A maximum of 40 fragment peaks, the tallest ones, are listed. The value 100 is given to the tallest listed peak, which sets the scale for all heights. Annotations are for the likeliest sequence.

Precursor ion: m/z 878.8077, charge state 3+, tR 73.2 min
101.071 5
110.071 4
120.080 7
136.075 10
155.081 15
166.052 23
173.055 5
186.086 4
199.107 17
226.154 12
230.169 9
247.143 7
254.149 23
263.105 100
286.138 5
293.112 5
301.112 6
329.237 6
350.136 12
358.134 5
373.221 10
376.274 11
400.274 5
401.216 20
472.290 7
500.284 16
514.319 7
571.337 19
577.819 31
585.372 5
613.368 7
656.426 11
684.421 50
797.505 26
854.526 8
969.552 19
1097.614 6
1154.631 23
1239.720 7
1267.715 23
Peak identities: 166.05: y1; 263.11: y2; 350.14: y3; 329.24: b1; 400.27: b2; 514.32: b3; 571.34: b4; 684.42: b5; 797.51: b6; 854.53: b7; 969.55: b8; 1097.61: b9; 1154.63: b10; 1267.72: b11; 199.11: y2-CH4SO; 286.14: y3-CH4SO; 656.43: a5; 1239.72: a11; 155.08: internal PG; 173.06: internal GD; 186.09: internal AN; 247.14: internal VF; 254.15: internal PGV; 293.11: internal YE; 301.11: internal GDQ; 358.13: internal GDQG; 401.22: internal PGVF; 500.28: internal PGVFV; 613.37: internal PGVFVL; 101.07: immonium Q; 120.08: immonium F; 136.08: immonium Y; 230.17: cleaved tag
Top hit: [TMT6plex]-VANGLLGDQGLPGVFVLYELSPM[Oxidation], high
Chemical formula: C118[13C]4H193N26[15N]O35S | Precursor error: +1.3 ppm | Intensity explained: 87% | Bonds covered: 14 of 22 | Protein match: Endoplasmic reticulum-Golgi intermediate compartment protein 3 (ERGIC3, Q9Y282) | Residues: 308-330 | Organism: Homo sapiens | Precursor neutral mass: 2633.401 Da | Specificity: one end was not made by the enzyme

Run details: Species sampled: Homo sapiens. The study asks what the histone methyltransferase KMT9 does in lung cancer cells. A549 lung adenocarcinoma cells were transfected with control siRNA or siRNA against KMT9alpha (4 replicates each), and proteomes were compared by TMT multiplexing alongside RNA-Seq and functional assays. The peptides come from proteins digested with trypsin. Spectra from Q Exactive, fragmentation method HCD.